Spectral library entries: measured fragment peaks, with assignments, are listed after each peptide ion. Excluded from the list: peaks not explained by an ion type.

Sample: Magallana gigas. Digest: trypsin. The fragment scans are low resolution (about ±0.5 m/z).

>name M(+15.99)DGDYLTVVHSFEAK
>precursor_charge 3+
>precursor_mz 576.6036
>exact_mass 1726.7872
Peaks
#1 m=218.17;h=121 (y2)
#2 m=509.39;h=378 (y9++)
#3 m=563.25;h=184 (y5-H2O)
#4 m=565.92;h=494 (y10++)
#5 m=647.43;h=317 (y11++)
#6 m=704.88;h=108 (y12++)
#7 m=711.35;h=102 (b6)
#8 m=718.40;h=237 (y6)
#9 m=733.54;h=999 (y13++)
#10 m=791.08;h=367 (y14++)
#11 m=817.42;h=110 (y7)
$$$$
Estimated probability: 99%

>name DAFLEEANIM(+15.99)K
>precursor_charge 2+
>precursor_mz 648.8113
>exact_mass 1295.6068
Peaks
#1 m=294.16;h=177 (y2)
#2 m=334.18;h=446 (b3)
#3 m=407.24;h=111 (y3)
#4 m=447.22;h=262 (b4)
#5 m=521.16;h=645 (y4)
#6 m=522.26;h=113 (y4 M+1)
#7 m=555.91;h=627 (y9++)
#8 m=576.02;h=344 (b5)
#9 m=592.35;h=412 (y5)
#10 m=593.38;h=186 (y5 M+1)
#11 m=640.07;h=999 (precursor-H2O++)
#12 m=721.34;h=624 (y6)
#13 m=722.36;h=170 (y6 M+1)
#14 m=776.30;h=400 (b7)
#15 m=777.28;h=211 (b7 M+1)
#16 m=850.33;h=858 (y7)
#17 m=851.37;h=469 (y7 M+1)
#18 m=963.39;h=543 (y8)
#19 m=964.50;h=187 (y8 M+1)
#20 m=1003.29;h=182 (b9)
#21 m=1150.36;h=259 (b10)
#22 m=1151.46;h=107 (b10 M+1)
$$$$
Estimated probability: 99%